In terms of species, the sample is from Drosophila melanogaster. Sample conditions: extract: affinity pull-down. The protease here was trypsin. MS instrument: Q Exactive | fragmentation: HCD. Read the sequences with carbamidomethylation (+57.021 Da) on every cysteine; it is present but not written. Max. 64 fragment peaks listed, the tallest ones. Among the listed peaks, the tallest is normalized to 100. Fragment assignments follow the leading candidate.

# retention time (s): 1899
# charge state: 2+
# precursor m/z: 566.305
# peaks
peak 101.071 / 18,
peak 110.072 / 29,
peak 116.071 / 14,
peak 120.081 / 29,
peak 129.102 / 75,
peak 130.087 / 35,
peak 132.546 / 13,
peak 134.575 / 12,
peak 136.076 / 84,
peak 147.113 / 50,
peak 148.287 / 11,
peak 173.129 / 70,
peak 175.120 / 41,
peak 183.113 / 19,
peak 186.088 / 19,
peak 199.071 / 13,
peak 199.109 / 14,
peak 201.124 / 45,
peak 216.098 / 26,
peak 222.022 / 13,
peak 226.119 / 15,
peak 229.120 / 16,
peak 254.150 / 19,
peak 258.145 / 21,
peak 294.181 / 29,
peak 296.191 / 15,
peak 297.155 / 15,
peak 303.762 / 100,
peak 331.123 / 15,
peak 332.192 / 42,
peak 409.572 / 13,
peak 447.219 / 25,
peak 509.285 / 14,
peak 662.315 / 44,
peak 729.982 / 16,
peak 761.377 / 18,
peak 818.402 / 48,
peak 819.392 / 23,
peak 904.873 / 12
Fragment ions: imm Q (101.071), y1-H2O (129.102), y1-NH3 (130.087), y1 (147.113), a2 (173.129), b2-H2O (183.113), b2 (201.124), y2-NH3 (258.145), b3-H2O (296.191), int(SQD) (331.123), y3 (332.192), y4 (447.219), y6 (662.315), y7 (761.377), y8 (818.402)
Peptide call: LSIGVSQDGQK
Reliability: near certain, 99%
Mods: none
Matched intensity: 48%
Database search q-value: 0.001
From protein: GH08941p (qsm, Q7K3W4)
Position in protein: 185-195
Organism: Drosophila melanogaster
Measured neutral mass: 1130.595 Da
Stretches of unproven order: L1-S2, S6-Q7, G9-Q10